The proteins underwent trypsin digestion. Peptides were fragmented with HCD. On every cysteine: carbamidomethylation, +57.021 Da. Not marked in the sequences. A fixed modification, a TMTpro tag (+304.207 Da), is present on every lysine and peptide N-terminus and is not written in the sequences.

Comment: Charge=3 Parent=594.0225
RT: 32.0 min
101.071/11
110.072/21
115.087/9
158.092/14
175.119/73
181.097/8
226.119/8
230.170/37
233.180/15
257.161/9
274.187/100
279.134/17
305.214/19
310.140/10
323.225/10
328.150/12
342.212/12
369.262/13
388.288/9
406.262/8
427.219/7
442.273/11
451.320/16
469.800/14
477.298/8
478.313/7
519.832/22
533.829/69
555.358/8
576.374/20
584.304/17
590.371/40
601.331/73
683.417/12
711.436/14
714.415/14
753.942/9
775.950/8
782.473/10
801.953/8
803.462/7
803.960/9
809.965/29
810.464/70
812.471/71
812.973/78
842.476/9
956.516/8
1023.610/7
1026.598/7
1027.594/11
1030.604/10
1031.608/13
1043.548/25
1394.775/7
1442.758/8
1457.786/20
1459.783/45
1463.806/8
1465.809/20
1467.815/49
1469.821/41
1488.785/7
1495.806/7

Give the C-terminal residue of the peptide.
Residue: arginine (R).

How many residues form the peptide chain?
It contains 10 residues.

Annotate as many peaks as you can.
175.12 -> y1 | 274.19 -> y2 | 601.33 -> y5 | 714.42 -> y6 | 842.48 -> y7 | 956.52 -> y8 | 1043.55 -> y9 | 369.26 -> b1 2+ | 469.80 -> b3 2+ | 533.83 -> b4 2+ | 590.37 -> b5 2+ | 753.94 -> b8 2+ | 158.09 -> y1-NH3 | 257.16 -> y2-NH3 | 584.30 -> y5-NH3 | 310.14 -> int(PTE-H2O) | 328.15 -> int(PTE) | 427.22 -> int(PTEV) | 101.07 -> Imm-Q | 305.21 -> whole tag

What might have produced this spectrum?
KSNQIPTEVR
Estimated confidence: secure, 99%

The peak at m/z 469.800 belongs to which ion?
For m/z 469.800, the assignment is b3 2+: the first 3 residues (KSN), charge 2+.